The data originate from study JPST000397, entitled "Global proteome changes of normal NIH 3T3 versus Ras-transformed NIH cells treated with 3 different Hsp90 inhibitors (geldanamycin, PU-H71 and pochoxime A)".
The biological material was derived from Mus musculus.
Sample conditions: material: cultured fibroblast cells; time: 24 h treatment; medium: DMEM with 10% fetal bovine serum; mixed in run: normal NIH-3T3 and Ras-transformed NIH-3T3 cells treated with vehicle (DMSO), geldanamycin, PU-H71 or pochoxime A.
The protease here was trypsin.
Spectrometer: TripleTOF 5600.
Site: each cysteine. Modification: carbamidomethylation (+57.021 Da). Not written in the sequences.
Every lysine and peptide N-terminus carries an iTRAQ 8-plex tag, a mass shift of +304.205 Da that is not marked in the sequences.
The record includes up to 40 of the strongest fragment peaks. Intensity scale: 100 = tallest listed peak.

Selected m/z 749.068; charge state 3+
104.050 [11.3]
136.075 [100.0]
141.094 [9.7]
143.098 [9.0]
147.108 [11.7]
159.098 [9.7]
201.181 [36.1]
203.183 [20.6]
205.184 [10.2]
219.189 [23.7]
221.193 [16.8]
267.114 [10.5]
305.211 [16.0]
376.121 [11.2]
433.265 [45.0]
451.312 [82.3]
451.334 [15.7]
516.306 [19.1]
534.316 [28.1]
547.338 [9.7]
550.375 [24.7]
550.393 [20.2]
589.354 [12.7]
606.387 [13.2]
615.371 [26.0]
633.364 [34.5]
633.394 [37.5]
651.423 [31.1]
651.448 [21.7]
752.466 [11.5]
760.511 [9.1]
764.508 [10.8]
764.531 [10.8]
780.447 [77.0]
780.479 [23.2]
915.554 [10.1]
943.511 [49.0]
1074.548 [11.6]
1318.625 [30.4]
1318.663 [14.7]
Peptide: QTVFYMEDYLTVK
Estimated confidence: 99%
Mods: only the fixed ones | Formula: C90[13C]14H161N21[15N]2O29S | Calculated monoisotopic mass: 2244.1962 Da | Backbone bonds with an ion: 10 of 12 | From protein: Protein arginine N-methyltransferase 1 (Prmt1, Q9JIF0) | Location: 314-326 | Measured neutral mass: 2244.182 Da
Matched peaks: 104.050 is Imm-M, 136.075 is Imm-Y, 305.211 is intact tag, 433.265 is b1, 451.312 is y1, 516.306 is b2-H2O, 534.316 is b2, 550.375 is y2, 615.371 is b3-H2O, 651.423 is y3, 764.508 is y4, 780.447 is b4, 943.511 is b5, 1074.548 is b6, 1318.625 is b8